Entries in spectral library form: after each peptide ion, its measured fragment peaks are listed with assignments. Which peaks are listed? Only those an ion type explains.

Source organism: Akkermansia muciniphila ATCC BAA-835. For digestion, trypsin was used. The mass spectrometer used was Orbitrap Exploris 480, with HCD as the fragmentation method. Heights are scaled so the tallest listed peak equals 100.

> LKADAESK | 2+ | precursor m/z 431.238
101.107 / 1.0 immonium K; 102.055 / 1.4 immonium E; 129.102 / 100.0 y1-H2O; 130.087 / 3.1 y1-NH3; 147.113 / 4.9 y1; 187.072 / 1.1 internal-AD
201.086 / 1.6 internal-AE; 216.135 / 2.8 y2-H2O; 225.160 / 2.2 b2-NH3; 234.145 / 23.1 y2; 242.186 / 8.3 b2; 258.107 / 3.2 internal-ADA
313.224 / 1.9 b3; 345.178 / 2.3 y3-H2O; 363.186 / 2.5 y3; 366.182 / 9.7 y7-NH3²⁺; 374.695 / 28.3 y7²⁺; 387.150 / 3.0 internal-ADAE
428.250 / 1.3 b4; 434.224 / 12.7 y4; 549.251 / 10.0 y5; 602.278 / 5.1 y6-H2O; 620.288 / 99.1 y6; 715.359 / 1.2 b7
730.377 / 1.3 y7-H2O; 748.383 / 21.2 y7
How sure: very strong, 99%

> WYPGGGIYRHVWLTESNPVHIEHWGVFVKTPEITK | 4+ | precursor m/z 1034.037
110.071 / 3.2 immonium H; 129.102 / 4.6 y1-H2O; 159.092 / 7.5 immonium W; 248.161 / 4.7 y2; 322.155 / 64.0 a2; 350.150 / 16.6 b2
361.244 / 3.4 y3; 587.340 / 11.3 y5; 643.822 / 4.0 b11²⁺; 688.387 / 7.3 y6; 771.424 / 2.7 y13²⁺; 793.408 / 3.1 b13²⁺
816.481 / 6.1 y7; 835.941 / 2.7 y14²⁺; 915.555 / 3.6 y8; 946.751 / 41.4 y33⁴⁺; 947.002 / 94.1 y33⁴⁺ 13C; 947.253 / 100.0 y33⁴⁺ 13C2
961.016 / 5.9 y16²⁺; 987.511 / 5.4 y34⁴⁺; 987.768 / 9.8 y34⁴⁺ 13C; 988.019 / 11.3 y34⁴⁺ 13C2; 1029.780 / 5.8 parent-NH3⁴⁺; 1030.030 / 12.0 parent-NH3⁴⁺ 13C
1030.282 / 14.1 parent-NH3⁴⁺ 13C2; 1059.083 / 10.2 y18²⁺; 1062.621 / 5.5 y9; 1116.114 / 2.5 y19²⁺; 1159.622 / 6.2 y20²⁺; 1191.631 / 5.1 y30³⁺
1210.635 / 2.6 y31³⁺; 1218.711 / 7.3 y11; 1229.642 / 4.8 y32³⁺; 1261.996 / 49.4 y33³⁺; 1274.661 / 7.2 y22²⁺; 1331.208 / 4.0 y23²⁺
1404.772 / 3.0 y12; 1424.255 / 4.3 y24²⁺
How sure: very strong, 99%